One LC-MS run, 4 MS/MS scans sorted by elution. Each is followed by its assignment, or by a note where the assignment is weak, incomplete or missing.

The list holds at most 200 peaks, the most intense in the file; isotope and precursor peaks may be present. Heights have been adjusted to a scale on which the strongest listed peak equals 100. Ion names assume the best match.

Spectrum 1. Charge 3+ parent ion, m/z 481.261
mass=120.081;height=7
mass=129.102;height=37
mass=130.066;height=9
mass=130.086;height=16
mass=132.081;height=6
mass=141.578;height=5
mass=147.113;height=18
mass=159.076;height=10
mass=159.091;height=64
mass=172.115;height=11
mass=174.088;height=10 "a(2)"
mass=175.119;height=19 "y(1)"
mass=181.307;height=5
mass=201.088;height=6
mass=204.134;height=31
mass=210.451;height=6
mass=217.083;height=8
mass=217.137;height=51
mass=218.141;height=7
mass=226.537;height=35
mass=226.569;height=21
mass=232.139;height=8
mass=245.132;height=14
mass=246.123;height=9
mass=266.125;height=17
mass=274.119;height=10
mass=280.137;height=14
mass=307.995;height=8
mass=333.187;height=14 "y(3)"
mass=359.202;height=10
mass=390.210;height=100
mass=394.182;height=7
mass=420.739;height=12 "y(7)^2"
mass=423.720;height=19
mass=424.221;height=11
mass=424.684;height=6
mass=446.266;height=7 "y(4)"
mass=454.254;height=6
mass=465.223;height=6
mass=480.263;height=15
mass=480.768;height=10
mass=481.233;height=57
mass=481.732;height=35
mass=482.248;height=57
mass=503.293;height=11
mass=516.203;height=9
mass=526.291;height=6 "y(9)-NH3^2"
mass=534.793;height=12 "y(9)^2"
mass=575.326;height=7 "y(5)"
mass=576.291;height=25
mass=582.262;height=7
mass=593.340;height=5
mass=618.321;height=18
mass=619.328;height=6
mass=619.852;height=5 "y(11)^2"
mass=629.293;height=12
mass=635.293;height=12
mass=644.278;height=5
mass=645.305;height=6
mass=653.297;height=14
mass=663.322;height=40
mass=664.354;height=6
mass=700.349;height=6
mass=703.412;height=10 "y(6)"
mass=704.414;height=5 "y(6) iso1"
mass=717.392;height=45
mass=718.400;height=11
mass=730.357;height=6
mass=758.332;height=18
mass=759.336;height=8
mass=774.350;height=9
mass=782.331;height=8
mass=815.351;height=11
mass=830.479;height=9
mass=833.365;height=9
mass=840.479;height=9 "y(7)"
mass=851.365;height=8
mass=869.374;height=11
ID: NSGLEVHKEIASR with an M+2 precursor (90%)
Share of listed intensity explained: 10% | Bonds covered: 8 of 12

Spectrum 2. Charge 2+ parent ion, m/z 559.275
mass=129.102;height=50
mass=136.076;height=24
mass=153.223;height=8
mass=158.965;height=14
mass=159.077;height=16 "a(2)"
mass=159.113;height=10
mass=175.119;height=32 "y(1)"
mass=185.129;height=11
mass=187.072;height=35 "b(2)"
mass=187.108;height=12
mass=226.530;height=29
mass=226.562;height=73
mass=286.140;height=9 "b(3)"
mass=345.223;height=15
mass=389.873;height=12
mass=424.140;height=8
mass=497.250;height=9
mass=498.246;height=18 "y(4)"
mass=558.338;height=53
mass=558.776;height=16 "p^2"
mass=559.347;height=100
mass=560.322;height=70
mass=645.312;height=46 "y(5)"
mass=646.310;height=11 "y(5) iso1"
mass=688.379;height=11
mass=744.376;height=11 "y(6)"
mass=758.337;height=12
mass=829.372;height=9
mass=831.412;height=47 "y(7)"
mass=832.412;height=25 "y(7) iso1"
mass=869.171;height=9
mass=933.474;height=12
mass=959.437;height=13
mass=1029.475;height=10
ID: GEVSVFGHER with an M+1 precursor (99%)
Share of listed intensity explained: 31% | Bonds covered: 6 of 9

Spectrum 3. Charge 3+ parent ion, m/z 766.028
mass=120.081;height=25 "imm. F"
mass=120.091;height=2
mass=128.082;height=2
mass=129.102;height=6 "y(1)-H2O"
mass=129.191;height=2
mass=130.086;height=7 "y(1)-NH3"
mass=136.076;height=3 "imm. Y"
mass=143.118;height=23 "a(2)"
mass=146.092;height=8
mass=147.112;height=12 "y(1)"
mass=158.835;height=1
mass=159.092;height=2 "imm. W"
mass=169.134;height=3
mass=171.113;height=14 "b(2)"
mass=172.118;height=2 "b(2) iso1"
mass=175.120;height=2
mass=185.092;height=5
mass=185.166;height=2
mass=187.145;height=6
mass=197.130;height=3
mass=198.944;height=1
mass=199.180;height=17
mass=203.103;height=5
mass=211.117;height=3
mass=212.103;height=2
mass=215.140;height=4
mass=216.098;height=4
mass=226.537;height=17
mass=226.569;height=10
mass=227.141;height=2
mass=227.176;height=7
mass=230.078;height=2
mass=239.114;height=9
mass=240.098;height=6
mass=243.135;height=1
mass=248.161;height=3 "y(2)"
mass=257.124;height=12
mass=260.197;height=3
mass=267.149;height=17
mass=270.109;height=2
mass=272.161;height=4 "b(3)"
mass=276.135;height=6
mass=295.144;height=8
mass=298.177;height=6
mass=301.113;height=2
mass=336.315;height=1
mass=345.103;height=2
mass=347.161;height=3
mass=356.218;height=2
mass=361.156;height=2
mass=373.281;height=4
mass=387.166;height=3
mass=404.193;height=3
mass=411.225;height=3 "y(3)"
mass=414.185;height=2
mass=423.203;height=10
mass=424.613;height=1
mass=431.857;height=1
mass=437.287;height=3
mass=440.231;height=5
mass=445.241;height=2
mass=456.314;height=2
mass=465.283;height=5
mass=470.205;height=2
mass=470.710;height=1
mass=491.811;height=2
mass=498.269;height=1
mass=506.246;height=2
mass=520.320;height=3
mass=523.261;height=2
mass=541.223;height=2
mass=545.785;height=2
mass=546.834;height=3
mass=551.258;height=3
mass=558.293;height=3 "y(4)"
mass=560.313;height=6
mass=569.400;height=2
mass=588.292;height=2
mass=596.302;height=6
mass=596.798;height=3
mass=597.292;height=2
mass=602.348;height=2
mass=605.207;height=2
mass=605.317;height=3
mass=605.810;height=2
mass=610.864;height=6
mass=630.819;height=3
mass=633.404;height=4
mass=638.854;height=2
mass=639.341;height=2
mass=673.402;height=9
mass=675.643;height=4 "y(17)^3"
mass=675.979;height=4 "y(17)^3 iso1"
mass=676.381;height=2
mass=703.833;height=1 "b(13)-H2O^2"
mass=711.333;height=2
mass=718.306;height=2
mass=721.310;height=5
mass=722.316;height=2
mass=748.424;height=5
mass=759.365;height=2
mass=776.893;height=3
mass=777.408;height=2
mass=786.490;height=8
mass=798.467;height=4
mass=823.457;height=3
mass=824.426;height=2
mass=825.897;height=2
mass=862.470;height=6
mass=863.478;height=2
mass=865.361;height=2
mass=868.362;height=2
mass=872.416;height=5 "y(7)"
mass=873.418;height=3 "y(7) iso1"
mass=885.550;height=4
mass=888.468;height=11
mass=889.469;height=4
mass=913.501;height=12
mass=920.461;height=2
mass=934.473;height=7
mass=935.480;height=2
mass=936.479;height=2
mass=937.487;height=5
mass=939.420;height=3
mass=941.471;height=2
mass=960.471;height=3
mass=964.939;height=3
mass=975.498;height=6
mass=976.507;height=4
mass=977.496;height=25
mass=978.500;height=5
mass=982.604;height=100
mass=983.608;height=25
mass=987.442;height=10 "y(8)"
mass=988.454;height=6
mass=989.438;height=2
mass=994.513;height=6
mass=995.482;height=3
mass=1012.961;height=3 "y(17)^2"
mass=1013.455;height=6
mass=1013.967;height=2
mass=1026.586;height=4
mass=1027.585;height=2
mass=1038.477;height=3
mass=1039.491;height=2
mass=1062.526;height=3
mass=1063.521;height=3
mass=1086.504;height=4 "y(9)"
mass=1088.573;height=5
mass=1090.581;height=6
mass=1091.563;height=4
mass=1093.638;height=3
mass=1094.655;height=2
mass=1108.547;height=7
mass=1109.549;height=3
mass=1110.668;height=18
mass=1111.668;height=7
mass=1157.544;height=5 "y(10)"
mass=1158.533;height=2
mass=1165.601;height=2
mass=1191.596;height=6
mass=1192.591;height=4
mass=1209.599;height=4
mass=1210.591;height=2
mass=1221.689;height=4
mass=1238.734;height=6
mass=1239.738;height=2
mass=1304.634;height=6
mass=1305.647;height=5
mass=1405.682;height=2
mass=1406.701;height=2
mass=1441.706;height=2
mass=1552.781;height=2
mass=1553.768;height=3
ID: GITPGDQWHFAVN(deam)GQEFYTK (99%)
Share of listed intensity explained: 17% | Bonds covered: 10 of 19

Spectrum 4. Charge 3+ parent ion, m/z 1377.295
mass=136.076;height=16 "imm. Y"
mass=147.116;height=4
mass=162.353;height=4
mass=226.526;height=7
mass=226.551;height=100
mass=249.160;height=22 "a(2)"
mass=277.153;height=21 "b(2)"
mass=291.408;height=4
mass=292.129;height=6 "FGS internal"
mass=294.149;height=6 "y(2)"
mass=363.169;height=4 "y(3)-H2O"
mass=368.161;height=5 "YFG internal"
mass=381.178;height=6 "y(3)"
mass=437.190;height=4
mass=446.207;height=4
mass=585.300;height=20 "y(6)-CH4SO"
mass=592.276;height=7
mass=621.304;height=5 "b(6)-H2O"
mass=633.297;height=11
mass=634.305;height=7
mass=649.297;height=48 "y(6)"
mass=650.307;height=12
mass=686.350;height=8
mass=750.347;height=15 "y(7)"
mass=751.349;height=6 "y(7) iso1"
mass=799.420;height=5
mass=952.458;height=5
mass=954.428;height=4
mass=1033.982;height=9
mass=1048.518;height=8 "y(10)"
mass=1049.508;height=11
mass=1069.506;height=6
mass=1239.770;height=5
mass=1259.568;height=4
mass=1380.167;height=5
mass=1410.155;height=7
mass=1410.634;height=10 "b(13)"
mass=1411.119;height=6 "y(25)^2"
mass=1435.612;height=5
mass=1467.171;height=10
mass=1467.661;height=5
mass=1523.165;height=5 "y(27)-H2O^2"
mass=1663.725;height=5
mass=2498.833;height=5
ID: LYFGSATDN(deam)PELTDTTYTSYLNNSQHFGQLTPGNSM(ox)K (25%); LYFGSATDNPELTDTTYTSYLNNSQHFGQLTPGNSM(ox)K with an M+1 precursor (15%); LYFGSATDNPELTDTTYTSYLN(deam)NSQHFGQLTPGNSM(ox)K (10%); LYFGSATDNPELTDTTYTSYLNN(deam)SQHFGQLTPGNSM(ox)K (10%)
Deamidation and a 13C precursor both add about 1 Da.

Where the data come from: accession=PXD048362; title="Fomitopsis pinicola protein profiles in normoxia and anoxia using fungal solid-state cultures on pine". This one is from Fomitopsis pinicola. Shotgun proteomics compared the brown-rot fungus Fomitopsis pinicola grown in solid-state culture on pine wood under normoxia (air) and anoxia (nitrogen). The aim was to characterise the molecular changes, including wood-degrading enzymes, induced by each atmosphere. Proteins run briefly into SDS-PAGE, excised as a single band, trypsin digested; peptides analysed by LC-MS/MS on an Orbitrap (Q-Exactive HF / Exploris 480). Proteolysis: trypsin. Instrument of acquisition: Orbitrap Exploris 480.